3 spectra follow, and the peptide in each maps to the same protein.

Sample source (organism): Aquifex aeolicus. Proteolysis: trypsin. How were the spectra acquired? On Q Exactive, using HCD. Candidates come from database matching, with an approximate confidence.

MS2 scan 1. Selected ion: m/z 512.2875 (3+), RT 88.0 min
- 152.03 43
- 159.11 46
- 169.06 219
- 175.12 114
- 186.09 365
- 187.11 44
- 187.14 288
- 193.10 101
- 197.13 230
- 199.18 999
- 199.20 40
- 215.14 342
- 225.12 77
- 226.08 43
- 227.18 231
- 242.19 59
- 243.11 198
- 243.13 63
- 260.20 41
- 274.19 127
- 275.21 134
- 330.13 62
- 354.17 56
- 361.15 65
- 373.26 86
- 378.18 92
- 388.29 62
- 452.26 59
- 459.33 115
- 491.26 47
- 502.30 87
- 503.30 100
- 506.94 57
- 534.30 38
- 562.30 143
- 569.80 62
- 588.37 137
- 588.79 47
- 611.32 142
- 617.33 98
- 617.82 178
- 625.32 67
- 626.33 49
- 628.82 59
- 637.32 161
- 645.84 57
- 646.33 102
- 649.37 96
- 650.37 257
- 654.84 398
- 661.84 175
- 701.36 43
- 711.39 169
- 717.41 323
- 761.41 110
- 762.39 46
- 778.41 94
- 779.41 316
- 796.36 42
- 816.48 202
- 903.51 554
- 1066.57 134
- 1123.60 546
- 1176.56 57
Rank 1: LLGQGYSVEEALKK (prob. 99%)
Peak labels:
- 152.03 43 <none>
- 159.11 46 <internal SV-CO>
- 169.06 219 <none>
- 175.12 114 <none>
- 186.09 365 <internal GQ>
- 187.11 44 <internal SV>
- 187.14 288 <none>
- 193.10 101 <none>
- 197.13 230 <none>
- 199.18 999 <a2>
- 199.20 40 <none>
- 215.14 342 <none>
- 225.12 77 <none>
- 226.08 43 <none>
- 227.18 231 <b2>
- 242.19 59 <internal LK>
- 243.11 198 <internal GQG>
- 243.13 63 <none>
- 260.20 41 <none>
- 274.19 127 <none>
- 275.21 134 <y2>
- 330.13 62 <internal EEA>
- 354.17 56 <none>
- 361.15 65 <none>
- 373.26 86 <none>
- 378.18 92 <none>
- 388.29 62 <y3>
- 452.26 59 <y8^2+>
- 459.33 115 <y4>
- 491.26 47 <none>
- 502.30 87 <none>
- 503.30 100 <none>
- 506.94 57 <none>
- 534.30 38 <none>
- 562.30 143 <y10^2+>
- 569.80 62 <none>
- 588.37 137 <y5>
- 588.79 47 <none>
- 611.32 142 <none>
- 617.33 98 <y11-H2O^2+>
- 617.82 178 <y11-NH3^2+>
- 625.32 67 <none>
- 626.33 49 <y11^2+>
- 628.82 59 <none>
- 637.32 161 <none>
- 645.84 57 <y12-H2O^2+>
- 646.33 102 <y12-NH3^2+>
- 649.37 96 <none>
- 650.37 257 <none>
- 654.84 398 <y12^2+>
- 661.84 175 <none>
- 701.36 43 <b7-H2O>
- 711.39 169 <y13^2+>
- 717.41 323 <y6>
- 761.41 110 <none>
- 762.39 46 <none>
- 778.41 94 <none>
- 779.41 316 <none>
- 796.36 42 <none>
- 816.48 202 <y7>
- 903.51 554 <y8>
- 1066.57 134 <y9>
- 1123.60 546 <y10>
- 1176.56 57 <none>
Probable second peptide in the scan: EIEFEVVR, charge 2, m/z 510.77; its peaks: y1 175.12, b2 243.13, y2 274.19, y3 373.26, y4 502.30, y5 649.37, y6 778.41

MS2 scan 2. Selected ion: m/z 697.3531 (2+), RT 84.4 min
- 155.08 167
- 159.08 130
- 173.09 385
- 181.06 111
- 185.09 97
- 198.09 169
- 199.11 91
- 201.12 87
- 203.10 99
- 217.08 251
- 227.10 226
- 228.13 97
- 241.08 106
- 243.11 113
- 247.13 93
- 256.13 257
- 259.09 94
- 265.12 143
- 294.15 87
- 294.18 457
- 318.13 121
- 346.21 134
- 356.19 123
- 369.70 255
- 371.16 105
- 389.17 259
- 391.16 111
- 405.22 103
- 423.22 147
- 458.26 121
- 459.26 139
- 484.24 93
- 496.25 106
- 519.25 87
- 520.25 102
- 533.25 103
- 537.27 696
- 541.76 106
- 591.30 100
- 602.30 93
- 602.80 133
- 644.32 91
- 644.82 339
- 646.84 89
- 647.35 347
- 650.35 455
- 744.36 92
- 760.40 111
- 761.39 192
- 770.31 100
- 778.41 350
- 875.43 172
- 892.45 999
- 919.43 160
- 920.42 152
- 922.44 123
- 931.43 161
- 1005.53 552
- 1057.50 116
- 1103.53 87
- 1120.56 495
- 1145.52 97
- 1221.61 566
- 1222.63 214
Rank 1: ATTDLNQINEFK (prob. 99%)
Peak labels:
- 155.08 167 <b2-H2O>
- 159.08 130 <none>
- 173.09 385 <b2>
- 181.06 111 <none>
- 185.09 97 <internal TT-H2O>
- 198.09 169 <none>
- 199.11 91 <none>
- 201.12 87 <none>
- 203.10 99 <internal TT>
- 217.08 251 <internal TD>
- 227.10 226 <none>
- 228.13 97 <internal LN>
- 241.08 106 <none>
- 243.11 113 <internal NQ>
- 247.13 93 <none>
- 256.13 257 <b3-H2O>
- 259.09 94 <none>
- 265.12 143 <none>
- 294.15 87 <none>
- 294.18 457 <y2>
- 318.13 121 <internal TTD>
- 346.21 134 <none>
- 356.19 123 <internal LNQ>
- 369.70 255 <none>
- 371.16 105 <b4-H2O>
- 389.17 259 <b4>
- 391.16 111 <internal NEF>
- 405.22 103 <y3-H2O>
- 423.22 147 <y3>
- 458.26 121 <none>
- 459.26 139 <none>
- 484.24 93 <b5-H2O>
- 496.25 106 <none>
- 519.25 87 <y4-H2O>
- 520.25 102 <y4-NH3>
- 533.25 103 <none>
- 537.27 696 <y4>
- 541.76 106 <none>
- 591.30 100 <none>
- 602.30 93 <y10-H2O^2+>
- 602.80 133 <y10-NH3^2+>
- 644.32 91 <none>
- 644.82 339 <none>
- 646.84 89 <none>
- 647.35 347 <none>
- 650.35 455 <y5>
- 744.36 92 <b7>
- 760.40 111 <y6-H2O>
- 761.39 192 <y6-NH3>
- 770.31 100 <none>
- 778.41 350 <y6>
- 875.43 172 <y7-NH3>
- 892.45 999 <y7>
- 919.43 160 <none>
- 920.42 152 <none>
- 922.44 123 <none>
- 931.43 161 <none>
- 1005.53 552 <y8>
- 1057.50 116 <none>
- 1103.53 87 <y9-NH3>
- 1120.56 495 <y9>
- 1145.52 97 <none>
- 1221.61 566 <y10>
- 1222.63 214 <none>

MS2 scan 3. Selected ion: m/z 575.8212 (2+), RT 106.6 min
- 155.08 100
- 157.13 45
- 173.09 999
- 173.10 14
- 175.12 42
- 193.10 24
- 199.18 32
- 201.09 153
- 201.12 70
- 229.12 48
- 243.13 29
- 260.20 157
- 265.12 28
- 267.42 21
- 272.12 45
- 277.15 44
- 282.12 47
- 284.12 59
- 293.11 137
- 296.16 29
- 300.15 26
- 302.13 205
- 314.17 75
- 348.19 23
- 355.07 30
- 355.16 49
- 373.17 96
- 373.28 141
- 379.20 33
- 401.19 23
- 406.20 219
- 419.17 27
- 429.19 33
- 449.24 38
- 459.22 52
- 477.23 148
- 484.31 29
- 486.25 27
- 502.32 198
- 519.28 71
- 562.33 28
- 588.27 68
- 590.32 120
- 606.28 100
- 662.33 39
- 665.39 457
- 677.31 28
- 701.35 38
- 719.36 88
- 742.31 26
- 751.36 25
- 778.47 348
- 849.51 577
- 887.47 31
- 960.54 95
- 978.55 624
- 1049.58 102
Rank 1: TAEALYEIIK (prob. 99%)
Peak labels:
- 155.08 100 <b2-H2O>
- 157.13 45 <none>
- 173.09 999 <b2>
- 173.10 14 <none>
- 175.12 42 <none>
- 193.10 24 <none>
- 199.18 32 <none>
- 201.09 153 <internal AE>
- 201.12 70 <none>
- 229.12 48 <none>
- 243.13 29 <internal EI>
- 260.20 157 <y2>
- 265.12 28 <internal YE-CO>
- 267.42 21 <none>
- 272.12 45 <internal AEA>
- 277.15 44 <internal LY>
- 282.12 47 <none>
- 284.12 59 <b3-H2O>
- 293.11 137 <internal YE>
- 296.16 29 <internal EAL-H2O>
- 300.15 26 <none>
- 302.13 205 <b3>
- 314.17 75 <internal EAL>
- 348.19 23 <internal ALY>
- 355.07 30 <none>
- 355.16 49 <b4-H2O>
- 373.17 96 <b4>
- 373.28 141 <y3>
- 379.20 33 <none>
- 401.19 23 <none>
- 406.20 219 <internal LYE>
- 419.17 27 <none>
- 429.19 33 <none>
- 449.24 38 <none>
- 459.22 52 <none>
- 477.23 148 <internal EALY>
- 484.31 29 <y4-H2O>
- 486.25 27 <b5>
- 502.32 198 <y4>
- 519.28 71 <internal LYEI>
- 562.33 28 <none>
- 588.27 68 <none>
- 590.32 120 <none>
- 606.28 100 <none>
- 662.33 39 <none>
- 665.39 457 <y5>
- 677.31 28 <none>
- 701.35 38 <none>
- 719.36 88 <none>
- 742.31 26 <none>
- 751.36 25 <none>
- 778.47 348 <y6>
- 849.51 577 <y7>
- 887.47 31 <none>
- 960.54 95 <y8-H2O>
- 978.55 624 <y8>
- 1049.58 102 <y9>

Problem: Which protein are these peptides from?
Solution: Glycerol-3-phosphate dehydrogenase [NAD(P)+] (gpsA, O67555).

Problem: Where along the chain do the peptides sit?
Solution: ATTDLNQINEFK (58-69), LLGQGYSVEEALKK (253-266), TAEALYEIIK (276-285).

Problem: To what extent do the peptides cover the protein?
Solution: Coverage = 36/324 residues = 11%.